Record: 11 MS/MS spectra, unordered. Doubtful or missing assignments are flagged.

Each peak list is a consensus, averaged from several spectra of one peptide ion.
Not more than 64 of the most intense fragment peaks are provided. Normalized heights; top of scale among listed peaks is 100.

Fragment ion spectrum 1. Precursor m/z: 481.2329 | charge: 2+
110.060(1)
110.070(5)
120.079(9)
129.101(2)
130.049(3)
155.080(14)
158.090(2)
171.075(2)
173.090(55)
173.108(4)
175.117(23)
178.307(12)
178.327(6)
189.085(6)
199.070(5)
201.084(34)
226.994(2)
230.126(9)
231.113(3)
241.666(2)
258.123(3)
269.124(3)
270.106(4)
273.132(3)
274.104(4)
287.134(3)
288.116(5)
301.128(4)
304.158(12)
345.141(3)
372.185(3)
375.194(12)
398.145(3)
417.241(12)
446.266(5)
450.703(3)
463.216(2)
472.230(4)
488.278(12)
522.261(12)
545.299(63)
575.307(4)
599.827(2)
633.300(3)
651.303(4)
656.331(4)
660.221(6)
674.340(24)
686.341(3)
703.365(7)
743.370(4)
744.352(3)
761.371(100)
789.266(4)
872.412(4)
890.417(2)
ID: AESEGAIER (confidence 99%)
Intensity explained: 66%
Order not fixed by the main ion series: none
Peak labels: 158.090: y1-NH3; 173.090: a2; 175.117: y1; 201.084: b2; 270.106: b3-H2O; 274.104: internal SEG; 287.134: y2-NH3; 288.116: b3; 304.158: y2; 345.141: internal SEGA; 372.185: y7-H2O 2+; 417.241: y3; 488.278: y4; 545.299: y5; 656.331: y6-H2O; 674.340: y6; 761.371: y7; 890.417: y8

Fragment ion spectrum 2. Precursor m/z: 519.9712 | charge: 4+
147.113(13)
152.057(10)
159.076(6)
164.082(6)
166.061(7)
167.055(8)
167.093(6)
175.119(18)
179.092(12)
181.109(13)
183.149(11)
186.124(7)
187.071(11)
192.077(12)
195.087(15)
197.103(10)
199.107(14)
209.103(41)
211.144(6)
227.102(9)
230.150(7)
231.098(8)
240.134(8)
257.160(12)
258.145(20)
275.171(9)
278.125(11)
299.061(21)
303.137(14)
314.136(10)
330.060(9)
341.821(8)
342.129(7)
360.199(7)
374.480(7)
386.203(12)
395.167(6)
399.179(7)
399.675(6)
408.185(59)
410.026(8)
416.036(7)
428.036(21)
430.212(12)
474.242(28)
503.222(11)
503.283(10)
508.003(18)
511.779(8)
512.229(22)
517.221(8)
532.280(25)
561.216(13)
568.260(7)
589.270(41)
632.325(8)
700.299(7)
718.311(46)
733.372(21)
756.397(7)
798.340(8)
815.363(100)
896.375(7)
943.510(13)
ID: AHSHSHTS(ph)SHLPEDNNAR (confidence 25%); else AHSHSHTSS(ph)HLPEDNNAR (confidence 20%); else AHS(ph)HSHTSSHLPEDNNAR (confidence 15%); else AHSHSHT(ph)SSHLPEDNNAR (confidence 15%)
Peak labels under the best match: 175.119: y1; 181.109: a2; 183.149: internal LP-CO; 199.107: internal PE-CO; 209.103: b2; 211.144: internal LP; 227.102: internal PE; 278.125: b3-H2O; 342.129: internal PED; 360.199: y3; 399.179: y7-H2O 2+; 399.675: y7-NH3 2+; 408.185: y7 2+; 474.242: y4; 568.260: y10-NH3 2+; 589.270: y5; 700.299: y6-H2O; 718.311: y6; 798.340: y7-NH3; 815.363: y7

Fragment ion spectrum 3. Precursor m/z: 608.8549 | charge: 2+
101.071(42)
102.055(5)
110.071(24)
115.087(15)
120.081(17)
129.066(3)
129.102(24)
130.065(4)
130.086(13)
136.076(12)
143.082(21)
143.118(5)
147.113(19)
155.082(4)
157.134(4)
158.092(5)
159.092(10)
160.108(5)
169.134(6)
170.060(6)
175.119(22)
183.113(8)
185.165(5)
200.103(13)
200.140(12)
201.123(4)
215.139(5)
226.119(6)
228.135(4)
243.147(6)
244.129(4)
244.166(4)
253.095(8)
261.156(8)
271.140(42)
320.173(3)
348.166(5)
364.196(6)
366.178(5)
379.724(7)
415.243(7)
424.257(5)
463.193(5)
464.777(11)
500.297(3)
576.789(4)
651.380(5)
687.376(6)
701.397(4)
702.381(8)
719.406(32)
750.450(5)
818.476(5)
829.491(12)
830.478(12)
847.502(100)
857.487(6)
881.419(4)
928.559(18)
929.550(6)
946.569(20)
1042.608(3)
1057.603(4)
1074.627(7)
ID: AAQVPVVVAVNK and a sodium ion in place of a proton (+21.982 Da), position not fixed by the fragments (confidence 90%)
Peak labels: 101.071: imm Q; 115.087: a2; 143.082: b2; 243.147: a3; 271.140: b3; 364.196: y3-H2O; 424.257: y8 2+; 651.380: y6; 750.450: y7; 818.476: b9-NH3; 830.478: y8-NH3; 847.502: y8; 929.550: y9-NH3; 946.569: y9; 1057.603: y10-NH3; 1074.627: y10

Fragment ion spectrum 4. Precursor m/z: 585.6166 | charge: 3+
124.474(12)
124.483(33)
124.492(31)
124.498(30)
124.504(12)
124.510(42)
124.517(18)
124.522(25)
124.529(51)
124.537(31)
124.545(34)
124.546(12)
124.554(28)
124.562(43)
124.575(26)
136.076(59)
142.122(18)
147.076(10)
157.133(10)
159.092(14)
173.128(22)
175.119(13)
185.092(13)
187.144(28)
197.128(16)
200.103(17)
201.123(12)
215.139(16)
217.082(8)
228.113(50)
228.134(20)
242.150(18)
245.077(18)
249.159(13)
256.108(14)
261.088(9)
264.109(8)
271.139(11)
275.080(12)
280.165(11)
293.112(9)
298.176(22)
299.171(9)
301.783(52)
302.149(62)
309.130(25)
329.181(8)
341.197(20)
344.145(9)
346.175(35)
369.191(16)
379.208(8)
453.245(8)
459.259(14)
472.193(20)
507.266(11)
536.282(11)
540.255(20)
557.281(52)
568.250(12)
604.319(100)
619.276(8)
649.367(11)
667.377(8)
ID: AGLYEMVC(cam)NLPQGFR (confidence 90%)
Intensity explained: 15%
Order not fixed by the main ion series: A1-L3, Y4-L10, G13-F14
Peak labels: 136.076: imm Y; 175.119: y1; 242.150: b3; 379.208: y3; 507.266: y4; 604.319: y5

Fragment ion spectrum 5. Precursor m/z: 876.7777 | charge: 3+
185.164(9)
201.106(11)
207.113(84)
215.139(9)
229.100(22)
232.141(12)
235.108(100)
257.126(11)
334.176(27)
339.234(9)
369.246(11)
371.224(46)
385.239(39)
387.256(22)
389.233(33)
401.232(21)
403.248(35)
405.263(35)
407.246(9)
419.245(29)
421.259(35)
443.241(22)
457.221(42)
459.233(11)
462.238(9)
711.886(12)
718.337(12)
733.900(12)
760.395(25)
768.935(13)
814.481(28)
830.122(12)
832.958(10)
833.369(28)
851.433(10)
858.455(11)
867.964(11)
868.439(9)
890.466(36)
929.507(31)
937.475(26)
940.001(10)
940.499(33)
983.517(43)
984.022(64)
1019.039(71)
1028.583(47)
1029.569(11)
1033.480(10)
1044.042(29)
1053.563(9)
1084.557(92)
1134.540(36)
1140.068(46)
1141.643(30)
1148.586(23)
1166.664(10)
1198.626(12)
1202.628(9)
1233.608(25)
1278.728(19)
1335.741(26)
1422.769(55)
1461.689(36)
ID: ANAATGNLN(deam)ILLPMVTSLDEVDEAR (confidence 40%); else ANAATGN(deam)LNILLPMVTSLDEVDEAR (confidence 30%); else AN(deam)AATGNLNILLPMVTSLDEVDEAR (confidence 20%)
Peak labels under the best match: 257.126: b3; 718.337: y6; 833.369: y7; 1033.480: y9; 1134.540: y10; 1233.608: y11; 1461.689: y13

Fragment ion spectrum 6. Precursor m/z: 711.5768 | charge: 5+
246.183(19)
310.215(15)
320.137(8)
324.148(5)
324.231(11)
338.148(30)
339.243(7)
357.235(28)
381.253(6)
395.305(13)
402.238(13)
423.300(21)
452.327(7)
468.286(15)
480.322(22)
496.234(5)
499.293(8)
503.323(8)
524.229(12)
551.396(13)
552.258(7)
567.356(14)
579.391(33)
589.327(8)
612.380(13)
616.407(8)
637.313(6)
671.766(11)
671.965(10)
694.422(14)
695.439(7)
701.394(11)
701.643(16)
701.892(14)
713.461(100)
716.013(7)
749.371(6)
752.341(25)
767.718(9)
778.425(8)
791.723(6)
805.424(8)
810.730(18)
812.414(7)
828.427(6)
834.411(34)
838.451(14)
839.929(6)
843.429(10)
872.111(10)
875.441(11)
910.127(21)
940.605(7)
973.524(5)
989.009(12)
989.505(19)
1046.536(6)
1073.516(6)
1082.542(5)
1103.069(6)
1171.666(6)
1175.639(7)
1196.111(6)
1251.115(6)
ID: AEHWIDVRVPEQYQQEHVQGAINIPLKEVK (confidence 99%)
Intensity explained: 53%
Order not fixed by the main ion series: A1-H3, V7-H17, V18-Q19, K27-E28, V29-K30
Peak labels: 246.183: y2; 320.137: b3-H2O; 324.148: internal HW; 324.231: internal IPL; 338.148: b3; 339.243: internal PLK; 357.235: y6 2+; 452.327: internal IPLK; 468.286: internal PLKE; 496.234: a4; 503.323: y4; 524.229: b4; 552.258: internal HWID; 567.356: internal PLKEV; 616.407: y5; 637.313: b5; 713.461: y6; 716.013: b17 3+; 752.341: b6; 791.723: b19 3+; 810.730: b20 3+; 834.411: b21 3+; 872.111: b22 3+; 910.127: b23 3+; 989.505: b8-H2O; 1073.516: b17 2+; 1251.115: b21 2+

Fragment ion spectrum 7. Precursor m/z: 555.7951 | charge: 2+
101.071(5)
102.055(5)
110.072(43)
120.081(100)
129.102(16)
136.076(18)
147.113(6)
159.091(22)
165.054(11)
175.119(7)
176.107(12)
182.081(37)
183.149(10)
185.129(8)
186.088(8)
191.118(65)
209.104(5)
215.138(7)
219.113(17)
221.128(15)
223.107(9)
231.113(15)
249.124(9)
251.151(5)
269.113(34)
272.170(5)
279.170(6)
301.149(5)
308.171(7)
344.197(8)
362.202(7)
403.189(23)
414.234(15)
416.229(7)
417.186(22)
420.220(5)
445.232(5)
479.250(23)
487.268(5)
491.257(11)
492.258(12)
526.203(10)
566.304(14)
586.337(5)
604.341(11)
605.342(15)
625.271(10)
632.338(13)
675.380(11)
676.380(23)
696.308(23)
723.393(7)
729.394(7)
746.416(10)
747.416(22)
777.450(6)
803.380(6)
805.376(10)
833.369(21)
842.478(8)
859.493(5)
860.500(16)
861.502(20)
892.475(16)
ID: AFDGKLPISY (confidence 99%)
Intensity explained: 40%
Order not fixed by the main ion series: A1-F2, G4-L6
Peak labels: 120.081: imm F; 136.076: imm Y; 182.081: y1; 191.118: a2; 219.113: b2; 269.113: y2; 301.149: internal DGK; 414.234: internal DGKL; 479.250: y4; 604.341: a6; 632.338: b6; 729.394: b7; 777.450: y7; 842.478: b8; 892.475: y8

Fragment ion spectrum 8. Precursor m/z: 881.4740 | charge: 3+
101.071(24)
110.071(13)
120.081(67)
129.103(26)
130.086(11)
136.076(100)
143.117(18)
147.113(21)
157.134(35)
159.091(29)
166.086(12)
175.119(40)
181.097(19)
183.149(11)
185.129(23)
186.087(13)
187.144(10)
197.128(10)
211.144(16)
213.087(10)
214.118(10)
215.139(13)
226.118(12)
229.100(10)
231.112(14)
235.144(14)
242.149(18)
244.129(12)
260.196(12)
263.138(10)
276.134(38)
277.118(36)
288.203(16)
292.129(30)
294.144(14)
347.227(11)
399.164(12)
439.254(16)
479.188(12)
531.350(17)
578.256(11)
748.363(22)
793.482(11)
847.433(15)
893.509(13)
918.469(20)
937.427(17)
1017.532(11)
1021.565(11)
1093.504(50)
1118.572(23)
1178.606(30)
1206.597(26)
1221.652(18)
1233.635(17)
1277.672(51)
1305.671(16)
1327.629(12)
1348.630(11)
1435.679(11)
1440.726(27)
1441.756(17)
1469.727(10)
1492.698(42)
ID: ALGVGLSYAVAN(deam)AIFGGSAEYVALSLK (confidence 90%)
Intensity explained: 32%
Order not fixed by the main ion series: A1-L2, V4-E20, Y21-V22, A23-L24
Peak labels: 120.081: imm F; 129.103: y1-H2O; 130.086: y1-NH3; 136.076: imm Y; 147.113: y1; 157.134: a2; 185.129: b2; 214.118: internal GVG; 242.149: b3; 260.196: y2; 347.227: y3; 531.350: y5; 793.482: y7; 847.433: y17-H2O 2+; 1277.672: y26-NH3 2+

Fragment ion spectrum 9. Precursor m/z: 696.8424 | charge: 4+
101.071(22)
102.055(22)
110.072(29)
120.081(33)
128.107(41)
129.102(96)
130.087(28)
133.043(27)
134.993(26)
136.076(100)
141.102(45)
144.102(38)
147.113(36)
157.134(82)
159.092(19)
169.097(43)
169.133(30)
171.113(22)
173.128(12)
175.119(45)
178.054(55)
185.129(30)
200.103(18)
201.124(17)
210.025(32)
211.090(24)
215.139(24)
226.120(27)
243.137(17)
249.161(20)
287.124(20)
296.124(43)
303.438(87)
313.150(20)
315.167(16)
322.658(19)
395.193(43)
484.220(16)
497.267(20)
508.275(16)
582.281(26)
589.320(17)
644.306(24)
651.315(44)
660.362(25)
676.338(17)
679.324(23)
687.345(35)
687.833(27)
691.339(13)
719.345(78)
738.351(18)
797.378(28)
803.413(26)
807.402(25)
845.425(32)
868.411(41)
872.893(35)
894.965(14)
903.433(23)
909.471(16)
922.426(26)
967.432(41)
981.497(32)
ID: ALPAGSLAM(ox)IVGGHSQDPVC(cam)M(ox)AAENKK (confidence 90%)
Intensity explained: 33%
Order not fixed by the main ion series: A1-L2, P3-S6, L7-I10, G12-D17, P18-V19, A22-K26
Peak labels: 101.071: imm Q; 102.055: imm E; 110.072: imm H; 129.102: y1-H2O; 130.087: y1-NH3; 133.043: imm C(cam); 147.113: y1; 157.134: a2; 185.129: b2; 226.120: internal PAG; 313.150: internal PAGS; 484.220: y8 2+; 497.267: b6; 582.281: y10 2+; 660.362: y6; 807.402: y7; 872.893: y16 2+; 903.433: y8-CH4SO; 909.471: b19 2+; 922.426: y17 2+; 967.432: y8

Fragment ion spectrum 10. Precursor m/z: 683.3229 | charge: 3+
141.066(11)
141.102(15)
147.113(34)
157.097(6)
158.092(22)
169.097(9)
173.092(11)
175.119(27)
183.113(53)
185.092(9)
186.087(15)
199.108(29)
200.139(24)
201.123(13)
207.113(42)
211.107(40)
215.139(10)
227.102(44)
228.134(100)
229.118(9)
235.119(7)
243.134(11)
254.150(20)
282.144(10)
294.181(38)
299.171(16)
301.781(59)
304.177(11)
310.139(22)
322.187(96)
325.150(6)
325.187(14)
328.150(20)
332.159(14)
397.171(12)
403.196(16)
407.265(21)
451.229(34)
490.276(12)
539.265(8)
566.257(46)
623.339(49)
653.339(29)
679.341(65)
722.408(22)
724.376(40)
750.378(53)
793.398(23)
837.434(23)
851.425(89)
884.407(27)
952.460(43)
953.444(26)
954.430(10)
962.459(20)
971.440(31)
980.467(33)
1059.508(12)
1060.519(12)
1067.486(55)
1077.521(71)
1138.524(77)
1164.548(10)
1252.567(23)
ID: ALHPAYAC(cam)SPETALDEFR (confidence 99%)
Intensity explained: 52%
Order not fixed by the main ion series: A1-H3, P4-A5, E16-F17
Peak labels: 141.102: internal PA-CO; 157.097: internal SP-CO; 158.092: y1-NH3; 169.097: internal PA; 173.092: internal TA; 175.119: y1; 185.092: internal SP; 199.108: internal PE-CO; 201.123: internal LD-CO; 227.102: internal PE; 229.118: internal LD; 235.119: internal HP; 304.177: b3-H2O; 310.139: internal PET-H2O; 322.187: b3; 328.150: internal PET; 332.159: internal PAY; 403.196: internal PAYA; 451.229: y3; 490.276: b5; 539.265: y9 2+; 566.257: y4; 653.339: b6; 679.341: y5; 724.376: b7; 750.378: y6; 851.425: y7; 884.407: b8; 962.459: y8-H2O; 971.440: b9; 980.467: y8; 1059.508: y9-H2O; 1060.519: y9-H2O isotope; 1077.521: y9; 1164.548: y10

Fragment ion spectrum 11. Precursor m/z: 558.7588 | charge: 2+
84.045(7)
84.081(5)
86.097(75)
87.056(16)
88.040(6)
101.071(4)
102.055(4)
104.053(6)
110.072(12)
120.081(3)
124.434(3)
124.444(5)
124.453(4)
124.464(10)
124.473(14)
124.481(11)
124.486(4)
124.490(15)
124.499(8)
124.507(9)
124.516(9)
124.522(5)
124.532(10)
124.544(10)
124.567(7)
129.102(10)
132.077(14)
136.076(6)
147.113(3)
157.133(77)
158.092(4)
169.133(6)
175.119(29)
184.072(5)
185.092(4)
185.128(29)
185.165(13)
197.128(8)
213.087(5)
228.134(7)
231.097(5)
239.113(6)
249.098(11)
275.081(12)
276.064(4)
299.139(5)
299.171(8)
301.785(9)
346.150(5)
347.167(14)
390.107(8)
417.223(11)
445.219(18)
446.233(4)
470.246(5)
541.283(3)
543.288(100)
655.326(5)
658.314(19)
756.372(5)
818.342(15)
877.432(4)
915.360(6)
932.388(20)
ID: ALNC(cam)DPVGDR (confidence 99%)
Intensity explained: 61%
Order not fixed by the main ion series: A1-L2, G8-D9
Peak labels: 86.097: imm L/I; 87.056: imm N; 88.040: imm D; 157.133: a2; 158.092: y1-NH3; 169.133: internal PV-CO; 175.119: y1; 185.092: internal DP-CO; 185.128: b2; 197.128: internal PV; 213.087: internal DP; 228.134: internal LN; 275.081: internal NC(cam); 276.064: internal C(cam)D; 299.171: b3; 347.167: y3; 390.107: internal NC(cam)D; 446.233: y4; 543.288: y5; 658.314: y6; 818.342: y7; 915.360: y8-NH3; 932.388: y8

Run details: The material is from Escherichia coli. Dissociation method: HCD.